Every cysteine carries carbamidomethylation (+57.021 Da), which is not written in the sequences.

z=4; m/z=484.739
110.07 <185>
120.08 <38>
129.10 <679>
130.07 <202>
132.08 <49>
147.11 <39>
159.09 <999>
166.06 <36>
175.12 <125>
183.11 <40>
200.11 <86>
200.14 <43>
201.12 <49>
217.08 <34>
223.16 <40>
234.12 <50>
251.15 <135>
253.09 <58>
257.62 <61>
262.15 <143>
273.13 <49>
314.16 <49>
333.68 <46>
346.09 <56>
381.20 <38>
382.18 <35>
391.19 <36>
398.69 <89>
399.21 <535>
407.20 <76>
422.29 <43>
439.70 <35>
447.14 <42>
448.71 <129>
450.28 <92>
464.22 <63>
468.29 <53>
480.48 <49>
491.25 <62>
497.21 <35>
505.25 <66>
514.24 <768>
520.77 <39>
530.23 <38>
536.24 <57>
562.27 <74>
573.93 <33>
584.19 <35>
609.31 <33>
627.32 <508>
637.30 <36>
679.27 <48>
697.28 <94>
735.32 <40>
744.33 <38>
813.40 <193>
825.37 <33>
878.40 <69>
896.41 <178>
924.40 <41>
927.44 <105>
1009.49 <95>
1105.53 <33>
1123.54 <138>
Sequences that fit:
  AKLHTDDDLNWLDHSR (confidence 0.95)
Elemental formula: C83H126N26O28
Intensity explained: 77%
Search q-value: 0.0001
From protein: Talin-2 (TLN2, Q9Y4G6)
Residues the ladder does not order: A1-K2, L3-H4, T5-D6
Annotation:
175.12,y1 +R
262.15,y2 +S
399.21,y3 +H
200.11,y3²⁺
514.24,y4 +D
257.62,y4²⁺
627.32,y5 +L
314.16,y5²⁺
813.40,y6 +W
407.20,y6²⁺
927.44,y7 +N
464.22,y7²⁺
520.77,y8²⁺ +L
200.14,b2 +AK
450.28,b4 +LH
333.68,b6²⁺ +TD
391.19,b7²⁺ +D
896.41,b8 +D
448.71,b8²⁺
1009.49,b9 +L
505.25,b9²⁺
1123.54,b10 +N
562.27,b10²⁺
381.20,y3-H2O
382.18,y3-NH3
497.21,y4-NH3
609.31,y5-H2O
398.69,y6-NH3²⁺
735.32,y12-NH3²⁺
183.11,b2-NH3
878.40,b8-H2O
439.70,b8-H2O²⁺
1105.53,b10-H2O
422.29,a4
480.48,p-NH3⁴⁺
217.08,TD internal
223.16,LH-CO internal
251.15,LH internal
253.09,DH internal
346.09,DDD internal
447.14,TDDD internal
110.07,H immonium
159.09,W immonium

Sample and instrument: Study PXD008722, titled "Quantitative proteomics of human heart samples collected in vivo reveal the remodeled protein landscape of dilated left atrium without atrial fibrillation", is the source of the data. Species sampled: Homo sapiens. Recorded for this sample: material: right atrium biopsy; clinical group: mitral valve regurgitation; fraction: 6. Enzyme used for proteolysis: trypsin. MS/MS on Q Exactive, fragmentation by HCD.